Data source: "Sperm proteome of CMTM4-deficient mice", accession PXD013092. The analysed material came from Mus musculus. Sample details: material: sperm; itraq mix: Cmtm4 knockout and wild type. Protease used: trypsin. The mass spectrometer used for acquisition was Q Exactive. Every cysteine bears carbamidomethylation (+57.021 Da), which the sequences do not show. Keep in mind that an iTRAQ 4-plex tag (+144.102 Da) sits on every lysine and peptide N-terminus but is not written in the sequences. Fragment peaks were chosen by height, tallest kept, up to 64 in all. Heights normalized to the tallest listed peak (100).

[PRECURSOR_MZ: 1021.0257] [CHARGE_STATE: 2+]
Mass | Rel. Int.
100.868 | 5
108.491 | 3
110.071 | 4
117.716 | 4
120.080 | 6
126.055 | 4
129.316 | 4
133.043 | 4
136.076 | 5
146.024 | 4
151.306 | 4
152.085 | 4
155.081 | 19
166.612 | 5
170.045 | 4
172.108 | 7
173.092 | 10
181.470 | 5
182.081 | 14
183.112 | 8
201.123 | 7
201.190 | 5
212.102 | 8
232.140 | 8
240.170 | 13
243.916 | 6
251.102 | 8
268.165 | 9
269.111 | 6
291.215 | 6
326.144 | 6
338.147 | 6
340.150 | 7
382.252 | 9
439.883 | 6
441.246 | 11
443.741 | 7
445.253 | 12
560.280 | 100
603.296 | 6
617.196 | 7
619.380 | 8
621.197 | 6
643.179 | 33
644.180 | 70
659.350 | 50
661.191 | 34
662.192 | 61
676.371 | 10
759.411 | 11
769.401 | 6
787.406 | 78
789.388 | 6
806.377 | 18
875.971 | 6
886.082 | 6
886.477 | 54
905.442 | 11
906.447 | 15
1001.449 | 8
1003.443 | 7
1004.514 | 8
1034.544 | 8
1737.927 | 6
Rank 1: SVNDVQVFSGGPGIVTASY
Estimated probability: 99%
Modified residues: only the fixed ones; Calculated mass: 2040.0286 Da; Precursor mass error: +4.1 ppm; Intensity explained: 43%; Bonds covered: 9 of 18; Protein's organism: Mus musculus; Order taken from the database: V2-N3, F8-T16
Assigned peaks: 182.081 -> y1, 269.111 -> y2, 340.150 -> y3, 232.140 -> b1, 445.253 -> b3, 560.280 -> b4, 659.350 -> b5, 787.406 -> b6, 886.477 -> b7, 251.102 -> y2-H2O, 769.401 -> b6-H2O, 759.411 -> a6, 212.102 -> internal-GGP, 268.165 -> internal-PGI, 120.080 -> imm. F, 136.076 -> imm. Y